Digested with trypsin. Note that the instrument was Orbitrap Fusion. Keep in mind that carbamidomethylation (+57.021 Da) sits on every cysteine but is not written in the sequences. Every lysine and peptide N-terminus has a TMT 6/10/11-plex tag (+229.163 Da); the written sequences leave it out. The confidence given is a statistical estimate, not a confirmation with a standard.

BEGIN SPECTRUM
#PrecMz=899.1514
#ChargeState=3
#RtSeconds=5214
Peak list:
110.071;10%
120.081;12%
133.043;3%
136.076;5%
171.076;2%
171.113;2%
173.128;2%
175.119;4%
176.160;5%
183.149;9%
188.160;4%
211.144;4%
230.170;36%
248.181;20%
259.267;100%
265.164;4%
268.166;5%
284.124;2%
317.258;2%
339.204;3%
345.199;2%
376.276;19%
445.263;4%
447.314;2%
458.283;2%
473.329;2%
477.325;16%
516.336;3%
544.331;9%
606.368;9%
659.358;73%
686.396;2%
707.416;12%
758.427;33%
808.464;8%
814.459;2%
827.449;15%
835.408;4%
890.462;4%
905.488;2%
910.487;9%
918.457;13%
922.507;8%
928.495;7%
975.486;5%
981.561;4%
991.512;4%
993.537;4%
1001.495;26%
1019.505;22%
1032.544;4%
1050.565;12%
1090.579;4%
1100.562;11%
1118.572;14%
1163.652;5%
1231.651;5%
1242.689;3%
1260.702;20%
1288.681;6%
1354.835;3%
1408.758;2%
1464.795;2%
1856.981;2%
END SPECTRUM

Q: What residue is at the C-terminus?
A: K = lysine.

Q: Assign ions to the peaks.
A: y1 +K 376.276; y2 +T 477.325; y3 +E 606.368; y4 +T 707.416; y5 +T 808.464; y6 +N 922.507; y7 +A 993.537; y8 +G 1050.565; y9 +L 1163.652; y10 +P 1260.702; y12 +GF 1464.795; b3 +GTG 445.263; b4 +V 544.331; b5 +D 659.358; b6 +V 758.427; b7 +C 918.457; b8 +T 1019.505; b9 +V 1118.572; b10 +I 1231.651; b11 +G 1288.681; y6-NH3 905.488; y10-H2O 1242.689; b8-H2O 1001.495; b9-H2O 1100.562; a4 516.336; a7 890.462; a8 991.512; a9 1090.579; internal IG 171.113; internal PL-CO 183.149; internal PL 211.144; internal PLG 268.166; internal PLGA 339.204; immonium F 120.081; immonium C(cam) 133.043; cleaved tag 230.170

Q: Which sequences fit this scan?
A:
1) GTGVDVCTVIGFPLGANTTETK (prob. 99%)

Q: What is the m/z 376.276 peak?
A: The ion y1 accounts for m/z 376.276: the last residue (K), charge 1+.